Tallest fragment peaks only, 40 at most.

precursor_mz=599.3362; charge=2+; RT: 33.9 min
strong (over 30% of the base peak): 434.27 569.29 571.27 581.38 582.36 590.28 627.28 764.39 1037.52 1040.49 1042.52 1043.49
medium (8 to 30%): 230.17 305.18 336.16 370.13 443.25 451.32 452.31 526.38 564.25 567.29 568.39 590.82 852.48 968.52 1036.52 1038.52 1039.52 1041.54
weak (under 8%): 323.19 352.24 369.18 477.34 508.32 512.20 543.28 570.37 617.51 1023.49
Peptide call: (tmtpro)-EHPALGGGR
Match probability: 99%
Modifications: a TMTpro tag on the N-terminus; Molecular formula: C45[13C]7H85N15[15N]2O15; Calculated monoisotopic mass: 1196.6587 Da; Explained intensity: 29%; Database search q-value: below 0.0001; Protein match: Alpha-glucosidase (KY5_2226, A0A291Q728); Position in protein: 470-478; Taxon: Streptomyces formicae; Measured neutral mass: 1196.658 Da
Ions assigned: {"230.17": "y5++", "370.13": "b4++", "434.27": "b1", "543.28": "a2", "571.27": "b2", "590.28": "prec-H2O++", "627.28": "y7", "764.39": "y8", "852.48": "b5", "1023.49": "b8"}

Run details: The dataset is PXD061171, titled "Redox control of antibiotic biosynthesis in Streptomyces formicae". The sample under study is from Streptomyces formicae. Conditions of this sample: material: whole-cell biomass; medium: SFM agar; time: 5 days growth. Protease used: trypsin. The mass spectrometer used was Orbitrap Eclipse, with CID as the fragmentation method. MS2 resolution: low (0.5 m/z tolerance).